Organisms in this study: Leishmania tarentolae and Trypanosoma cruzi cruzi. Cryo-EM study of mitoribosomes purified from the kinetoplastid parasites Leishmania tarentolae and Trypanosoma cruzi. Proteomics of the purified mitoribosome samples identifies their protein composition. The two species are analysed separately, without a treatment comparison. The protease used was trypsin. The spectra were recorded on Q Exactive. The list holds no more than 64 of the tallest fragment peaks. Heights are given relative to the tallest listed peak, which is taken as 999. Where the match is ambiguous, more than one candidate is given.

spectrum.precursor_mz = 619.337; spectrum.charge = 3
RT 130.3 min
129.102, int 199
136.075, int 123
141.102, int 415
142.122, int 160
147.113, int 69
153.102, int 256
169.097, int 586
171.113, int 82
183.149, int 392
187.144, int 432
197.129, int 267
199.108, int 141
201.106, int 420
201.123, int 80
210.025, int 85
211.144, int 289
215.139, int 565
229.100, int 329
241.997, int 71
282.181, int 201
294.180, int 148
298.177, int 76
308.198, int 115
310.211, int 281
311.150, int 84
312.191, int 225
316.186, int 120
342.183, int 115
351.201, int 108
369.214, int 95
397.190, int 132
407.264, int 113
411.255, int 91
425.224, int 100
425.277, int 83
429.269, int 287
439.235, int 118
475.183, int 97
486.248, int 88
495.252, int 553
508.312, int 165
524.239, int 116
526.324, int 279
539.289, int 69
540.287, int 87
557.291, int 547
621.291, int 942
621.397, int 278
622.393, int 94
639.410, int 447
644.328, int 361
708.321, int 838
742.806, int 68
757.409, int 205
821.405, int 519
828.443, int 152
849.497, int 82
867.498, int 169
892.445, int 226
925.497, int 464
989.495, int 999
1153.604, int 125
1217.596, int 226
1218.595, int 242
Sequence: LTITPIPMPALSPTM(ox)EK (very high, 99%)
Modified residues: oxidation on M15 | Chemical formula: C83H142N18O25S2 | Intensity explained: 91% | Backbone bonds with an ion: 11 of 16 | Order not fixed by the main ion series: L1-T2, I3-T4, P7-M8, T14-E16
Fragment matches: 147.11 y1; 524.24 y4; 621.29 y5; 311.15 y5^2; 708.32 y6; 821.41 y7; 892.45 y8; 989.50 y9; 495.25 y9^2; 1217.60 y11; 215.14 b2; 429.27 b4; 526.32 b5; 639.41 b6; 867.50 b8; 129.10 y1-H2O; 557.29 y5-CH4SO; 644.33 y6-CH4SO; 757.41 y7-CH4SO; 828.44 y8-CH4SO; 925.50 y9-CH4SO; 486.25 y9-H2O^2; 197.13 b2-H2O; 310.21 b3-H2O; 411.26 b4-H2O; 508.31 b5-H2O; 621.40 b6-H2O; 849.50 b8-H2O; 187.14 a2; 141.10 PA-CO internal; 169.10 PA internal; 171.11 TP-CO internal; 183.15 PI-CO internal; 199.11 TP internal; 201.11 PM-CO internal; 201.12 LS internal; 211.14 PI internal; 229.10 PM internal; 282.18 PAL internal; 294.18 ITP-H2O internal; 298.18 LSP internal; 308.20 PIP internal; 312.19 ITP internal; 316.19 TIT internal; 342.18 IPM internal; 369.21 PALS internal; 397.19 PMPA internal; 425.28 ITPI internal; 439.24 PIPM internal; 475.18 PTM(ox)E internal; 1218.60 y11+i